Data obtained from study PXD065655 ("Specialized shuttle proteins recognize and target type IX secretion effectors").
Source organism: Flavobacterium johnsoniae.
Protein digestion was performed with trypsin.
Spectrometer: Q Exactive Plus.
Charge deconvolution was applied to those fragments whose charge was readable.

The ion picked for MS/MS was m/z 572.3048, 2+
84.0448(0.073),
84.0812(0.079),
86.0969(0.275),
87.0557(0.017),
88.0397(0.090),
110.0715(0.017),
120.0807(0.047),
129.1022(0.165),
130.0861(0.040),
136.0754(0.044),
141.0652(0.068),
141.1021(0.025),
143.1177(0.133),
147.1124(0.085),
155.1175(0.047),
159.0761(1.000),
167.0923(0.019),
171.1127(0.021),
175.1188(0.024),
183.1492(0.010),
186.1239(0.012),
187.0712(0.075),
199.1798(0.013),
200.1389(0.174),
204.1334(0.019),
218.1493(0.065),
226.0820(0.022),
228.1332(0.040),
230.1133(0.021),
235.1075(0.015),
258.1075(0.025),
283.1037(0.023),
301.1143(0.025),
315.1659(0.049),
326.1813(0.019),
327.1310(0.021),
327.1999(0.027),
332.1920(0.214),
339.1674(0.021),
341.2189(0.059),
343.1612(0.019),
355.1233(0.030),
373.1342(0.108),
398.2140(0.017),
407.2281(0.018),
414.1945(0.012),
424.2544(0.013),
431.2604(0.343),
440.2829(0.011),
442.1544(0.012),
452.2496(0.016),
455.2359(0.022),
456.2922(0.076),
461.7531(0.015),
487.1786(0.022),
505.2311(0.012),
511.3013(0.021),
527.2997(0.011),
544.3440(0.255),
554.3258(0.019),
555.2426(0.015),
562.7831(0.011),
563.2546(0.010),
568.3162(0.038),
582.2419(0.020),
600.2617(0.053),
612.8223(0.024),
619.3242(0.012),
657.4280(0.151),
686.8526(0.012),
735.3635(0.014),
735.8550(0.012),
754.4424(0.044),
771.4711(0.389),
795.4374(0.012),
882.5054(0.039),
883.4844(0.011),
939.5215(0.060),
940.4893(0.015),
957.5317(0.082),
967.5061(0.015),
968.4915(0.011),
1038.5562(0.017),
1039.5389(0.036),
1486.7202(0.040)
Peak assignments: y1 at 147.1124, y2 at 218.1493, y3 at 332.1920, y4 at 431.2604, y5 at 544.3440, y6 at 657.4280, y7 at 771.4711, y8 at 957.5317, b2 at 187.0712, b3 at 373.1342, b4 at 487.1786, b5 at 600.2617, y1-H2O at 129.1022, y1-NH3 at 130.0861, y2-H2O at 200.1389, y3-NH3 at 315.1659, y7-NH3 at 754.4424, y8-H2O at 939.5215, b3-H2O at 355.1233, a1 at 88.0397, a2 at 159.0761, internal-NL at 228.1332, internal-AE[Carbamidomethyl]-CO at 230.1133, internal-AE[Carbamidomethyl] at 258.1075, internal-E[Carbamidomethyl]N-H2O at 283.1037, internal-E[Carbamidomethyl]N at 301.1143, internal-IVN at 327.1999, internal-NLI at 341.2189, internal-E[Carbamidomethyl]NL at 414.1945, internal-NLIV at 440.2829, imm K-NH3 at 84.0812, imm L/I at 86.0969, imm N at 87.0557
Possible peptides:
#1 DAE[Carbamidomethyl]NLIVNAK [0.90]
Modifications: carbamidomethylation on E3; Calculated monoisotopic mass: 1142.5932 Da; Error: +1.7 ppm; Explained intensity: 76%; Backbone bonds with an ion: 8 of 9; Source protein: Tetratricopeptide repeat-containing protein (SAMN05444388_105333, A0A1M5PDG3); Stretches of unproven order: D1-A2